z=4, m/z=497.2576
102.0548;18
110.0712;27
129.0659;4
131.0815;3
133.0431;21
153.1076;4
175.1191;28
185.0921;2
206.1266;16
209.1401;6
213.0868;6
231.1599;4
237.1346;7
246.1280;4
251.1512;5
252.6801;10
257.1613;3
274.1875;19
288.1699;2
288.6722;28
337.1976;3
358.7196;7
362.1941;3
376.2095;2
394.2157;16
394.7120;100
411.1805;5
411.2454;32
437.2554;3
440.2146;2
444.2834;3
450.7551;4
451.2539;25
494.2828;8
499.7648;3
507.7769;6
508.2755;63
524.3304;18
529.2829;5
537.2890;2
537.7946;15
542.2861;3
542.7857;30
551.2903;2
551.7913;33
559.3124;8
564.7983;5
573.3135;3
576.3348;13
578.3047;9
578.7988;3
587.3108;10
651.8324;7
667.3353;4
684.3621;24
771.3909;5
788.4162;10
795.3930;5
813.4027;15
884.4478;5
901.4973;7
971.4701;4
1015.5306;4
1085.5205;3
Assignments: E immonium (102.0548), H immonium (110.0712), C(cam) immonium (133.0431), y1 (175.1191), internal DP-CO (185.0921), y3 2+ (206.1266), internal HV-CO (209.1401), internal DP (213.0868), b1 2+ (231.1599), internal HV (237.1346), internal LH (251.1512), y2-NH3 (257.1613), y2 (274.1875), b2 2+ (288.6722), b3 2+ (337.1976), y3-NH3 (394.2157), b4 2+ (394.7120), internal C(cam)LH (411.1805), y3 (411.2454), internal PDLN (440.2146), b5 2+ (451.2539), b6-NH3 2+ (499.7648), b6 2+ (508.2755), y4 (524.3304), b7-H2O 2+ (542.7857), b7 2+ (551.7913), b2-NH3 (559.3124), b2 (576.3348), b8-H2O 2+ (578.3047), b8-NH3 2+ (578.7988), b8 2+ (587.3108), b9 2+ (651.8324), y5-NH3 (667.3353), y5 (684.3621), b4-NH3 (771.3909), b4 (788.4162), y6-H2O (795.3930), y6 (813.4027), y7 (884.4478), b5 (901.4973), y8 (971.4701), b6 (1015.5306), y9 (1085.5205)
Proposed peptide: (itraq8)-RDPDLNSAEC(cam)LHVR
Confidence in the match: confident, 99%
Modified residues: an iTRAQ 8-plex tag on the N-terminus and carbamidomethylation on C10; Chemical formula: C75[13C]7H136N27[15N]O27S; Error: -2.1 ppm; Cleavages seen: 13 of 13; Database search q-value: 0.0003; Neutral mass: 1985.001 Da; Stretches of unproven order: none

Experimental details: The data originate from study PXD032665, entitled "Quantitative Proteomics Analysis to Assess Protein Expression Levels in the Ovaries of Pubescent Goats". Sample: Capra hircus. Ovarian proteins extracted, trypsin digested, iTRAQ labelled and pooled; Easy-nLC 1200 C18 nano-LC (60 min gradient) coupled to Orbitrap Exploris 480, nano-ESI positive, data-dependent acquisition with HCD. Sample conditions: strain: Anhui white goat; material: ovary; itraq mix: prepubertal and pubertal ovaries. Digested with trypsin.